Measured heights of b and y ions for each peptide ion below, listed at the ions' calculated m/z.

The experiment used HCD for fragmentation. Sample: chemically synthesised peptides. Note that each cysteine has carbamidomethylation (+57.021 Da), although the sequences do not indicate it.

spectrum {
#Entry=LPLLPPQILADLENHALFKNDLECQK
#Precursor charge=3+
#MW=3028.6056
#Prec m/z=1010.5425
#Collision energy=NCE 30
m/z,Height,ion
147.11,1,y1
211.14,60,b2
275.17,3,y2
324.23,100,b3
435.20,12,y3
437.31,34,b4
564.24,4,y4
677.33,10,y5
792.36,4,y6
906.40,9,y7
929.96,1,y15²⁺
1034.49,7,y8
1079.53,4,y18²⁺
1181.56,9,y9
1248.63,6,y21²⁺
1294.65,7,y10
1297.16,38,y22²⁺
1365.68,4,y11
}

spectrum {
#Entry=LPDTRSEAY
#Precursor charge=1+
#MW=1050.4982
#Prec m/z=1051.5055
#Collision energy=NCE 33
m/z,Height,ion
326.17,1,b3
583.32,6,b5
625.29,3,y5
726.34,100,y6
799.39,7,b7
841.37,11,y7
870.43,4,b8
938.42,2,y8
}

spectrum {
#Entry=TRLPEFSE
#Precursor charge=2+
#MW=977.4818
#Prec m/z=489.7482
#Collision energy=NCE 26
m/z,Height,ion
148.06,50,y1
235.09,74,y2
258.16,7,b2
299.17,3,b5²⁺
371.24,12,b3
372.71,6,b6²⁺
382.16,7,y3
416.22,18,b7²⁺
468.29,2,b4
597.34,64,b5
608.26,8,y5
721.34,5,y6
744.40,100,b6
831.44,50,b7
}

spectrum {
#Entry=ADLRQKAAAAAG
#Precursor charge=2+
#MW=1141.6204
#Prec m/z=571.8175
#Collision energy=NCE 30
m/z,Height,ion
147.08,9,y2
187.07,4,b2
218.11,7,y3
289.15,4,y4
360.19,2,y5
392.23,9,b7²⁺
427.75,25,b8²⁺
456.26,6,b4
463.26,42,b9²⁺
478.79,100,y10²⁺
498.78,60,b10²⁺
534.30,34,b11²⁺
584.32,6,b5
712.41,7,b6
783.45,11,b7
854.48,14,b8
925.52,10,b9
996.56,3,b10
}

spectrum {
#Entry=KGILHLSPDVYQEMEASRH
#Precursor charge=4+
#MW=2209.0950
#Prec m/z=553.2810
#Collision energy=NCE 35
m/z,Height,ion
156.08,50,y1
186.12,1,b2
200.11,2,y3²⁺
235.63,7,y4²⁺
275.18,18,b5²⁺
299.21,5,b3
300.15,3,y5²⁺
331.72,8,b6²⁺
365.67,17,y6²⁺
375.24,25,b7²⁺
399.21,28,y3
412.29,18,b4
423.76,3,b8²⁺
430.19,3,y7²⁺
470.25,80,y4
481.28,84,b9²⁺
487.89,6,y12³⁺
494.22,4,y8²⁺
530.81,100,b10²⁺
549.35,46,b5
575.75,6,y9²⁺
599.29,100,y5
612.34,28,b11²⁺
625.29,4,y10²⁺
662.43,13,b6
676.37,14,b12²⁺
682.80,3,y11²⁺
730.33,60,y6
731.33,34,y12²⁺
740.89,10,b13²⁺
749.47,21,b7
774.84,5,y13²⁺
859.37,40,y7
961.55,19,b9
987.43,14,y8
1060.61,23,b10
1150.49,7,y9
1223.68,6,b11
}

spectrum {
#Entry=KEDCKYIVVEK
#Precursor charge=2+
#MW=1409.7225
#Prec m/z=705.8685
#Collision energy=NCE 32
m/z,Height,ion
147.11,62,y1
258.14,100,b2
276.16,83,y2
373.17,32,b3
375.22,65,y3
469.23,9,b7²⁺
474.29,41,y4
518.76,18,b8²⁺
519.79,7,y8²⁺
533.20,10,b4
568.29,8,b9²⁺
577.30,16,y9²⁺
587.38,21,y5
632.82,22,b10²⁺
641.82,24,y10²⁺
661.30,33,b5
750.44,25,y6
824.36,22,b6
878.53,10,y7
937.44,38,b7
1036.51,51,b8
1038.57,25,y8
1135.58,45,b9
1153.59,32,y9
1264.62,25,b10
1282.63,26,y10
}